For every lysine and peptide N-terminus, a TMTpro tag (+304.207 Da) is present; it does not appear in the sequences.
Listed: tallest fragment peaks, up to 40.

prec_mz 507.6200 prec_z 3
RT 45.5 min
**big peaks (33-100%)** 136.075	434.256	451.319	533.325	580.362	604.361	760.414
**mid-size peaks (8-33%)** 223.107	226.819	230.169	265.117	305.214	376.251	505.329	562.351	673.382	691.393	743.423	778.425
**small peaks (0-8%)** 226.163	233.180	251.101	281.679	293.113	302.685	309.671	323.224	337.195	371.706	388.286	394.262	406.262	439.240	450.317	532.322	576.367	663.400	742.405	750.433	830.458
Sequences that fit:
#1 EVASSYEK (prob. 99%)
Mods: only the fixed ones; Share of listed intensity explained: 88%; Protein's organism: Bdellovibrio bacteriovorus; Precursor neutral mass: 1519.838 Da; Residues the ladder does not order: none
Fragment annotation:
136.075	immonium Y
223.107	int SY-CO
226.163	y1^2+
251.101	int SY
265.117	int YE-CO
281.679	y2-H2O^2+
293.113	int YE
305.214	tag ion
406.262	a1
434.256	b1
451.319	y1
505.329	a2
533.325	b2
562.351	y2-H2O
576.367	a3
580.362	y2
604.361	b3
663.400	a4
673.382	b4-H2O
691.393	b4
743.423	y3
750.433	a5
760.414	b5-H2O
778.425	b5
830.458	y4

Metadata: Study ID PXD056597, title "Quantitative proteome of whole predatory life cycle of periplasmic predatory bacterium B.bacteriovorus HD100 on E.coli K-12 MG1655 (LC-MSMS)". The sample under study is from Bdellovibrio bacteriovorus HD100. The sample: strain: HD100 and K-12 MG1655; material: cell pellet; genotype: wild type; medium: Ca/HEPES buffer. Digestion enzyme: trypsin. For these measurements the instrument was Orbitrap Fusion Lumos.